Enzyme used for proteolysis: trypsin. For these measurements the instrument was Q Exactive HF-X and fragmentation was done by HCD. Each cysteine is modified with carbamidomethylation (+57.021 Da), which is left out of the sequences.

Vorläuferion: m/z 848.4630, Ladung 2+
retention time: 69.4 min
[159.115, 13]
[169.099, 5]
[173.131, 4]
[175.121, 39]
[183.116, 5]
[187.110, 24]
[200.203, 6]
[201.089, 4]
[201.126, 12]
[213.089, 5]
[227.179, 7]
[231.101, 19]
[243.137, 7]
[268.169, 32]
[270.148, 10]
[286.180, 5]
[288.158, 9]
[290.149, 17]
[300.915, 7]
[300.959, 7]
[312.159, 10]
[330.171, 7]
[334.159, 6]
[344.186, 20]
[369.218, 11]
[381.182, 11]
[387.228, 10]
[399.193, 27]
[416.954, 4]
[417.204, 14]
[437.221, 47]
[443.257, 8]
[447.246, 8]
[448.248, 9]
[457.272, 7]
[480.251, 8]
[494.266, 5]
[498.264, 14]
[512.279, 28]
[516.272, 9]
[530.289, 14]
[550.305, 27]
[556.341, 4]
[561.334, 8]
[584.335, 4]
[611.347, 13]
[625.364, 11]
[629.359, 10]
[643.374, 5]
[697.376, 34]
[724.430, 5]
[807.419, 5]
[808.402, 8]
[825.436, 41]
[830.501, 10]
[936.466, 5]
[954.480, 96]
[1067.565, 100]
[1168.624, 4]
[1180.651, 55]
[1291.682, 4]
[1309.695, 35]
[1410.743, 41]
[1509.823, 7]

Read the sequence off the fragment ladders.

The precursor at m/z 848.4630, charge 2+, has a neutral mass of 1694.911 Da.

Here is the y series, read from the C-terminus and starting from water plus a proton (19.018):
y1 175.121: +156.103 = R
y2 290.149: +115.028 = D
y3 437.221: +147.072 = F
y4 550.305: +113.084 = L/I
y5 697.376: +147.071 = F
y6 825.436: +128.060 = Q
y7 954.480: +129.044 = E
y8 1067.565: +113.085 = L/I
y9 1180.651: +113.086 = L/I
y10 1309.695: +129.044 = E
y11 1410.743: +101.048 = T
y12 1509.823: +99.080 = V
Delta mass, final y ion to intact peptide (MH+): 186.10 = perhaps W, or S + V (order unknown)

Stepping through the b ions from the N-terminus, beginning from a proton (1.007):
b2 187.110: +186.103 = perhaps S + V (order unknown)
b3 286.180: +99.070 = V
b4 387.228: +101.048 = T
b5 516.272: +129.044 = E
b6 629.359: +113.087 = L/I

Putting the steps together: [gap 186.103]VTELLEQFLFDR. This is not a full sequence. Read L as L or I.

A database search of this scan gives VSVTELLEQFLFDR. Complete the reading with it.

186.103 = VS (calculated 186.100)
Peptide mass: 1694.888 Da (calculated).

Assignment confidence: 0.99
Fragment assignments: 159.115 (a2); 169.099 (b2-H2O); 173.131 (int. VT-CO); 175.121 (y1); 183.116 (int. VT-H2O); 187.110 (b2); 201.126 (int. VT); 213.089 (int. TE-H2O); 227.179 (int. LL); 231.101 (int. TE); 243.137 (int. EL); 268.169 (b3-H2O); 270.148 (int. SVT-H2O); 286.180 (b3); 288.158 (int. SVT); 290.149 (y2); 312.159 (int. VTE-H2O); 330.171 (int. VTE); 344.186 (int. TEL); 369.218 (b4-H2O); 387.228 (b4); 417.204 (int. SVTE); 437.221 (y3); 443.257 (int. VTEL); 457.272 (int. TELL); 498.264 (b5-H2O); 516.272 (b5); 550.305 (y4); 611.347 (b6-H2O); 629.359 (b6); 697.376 (y5); 724.430 (b7-H2O); 807.419 (y6-H2O); 808.402 (y6-NH3); 825.436 (y6); 936.466 (y7-H2O); 954.480 (y7); 1067.565 (y8); 1180.651 (y9); 1291.682 (y10-H2O); 1309.695 (y10); 1410.743 (y11); 1509.823 (y12)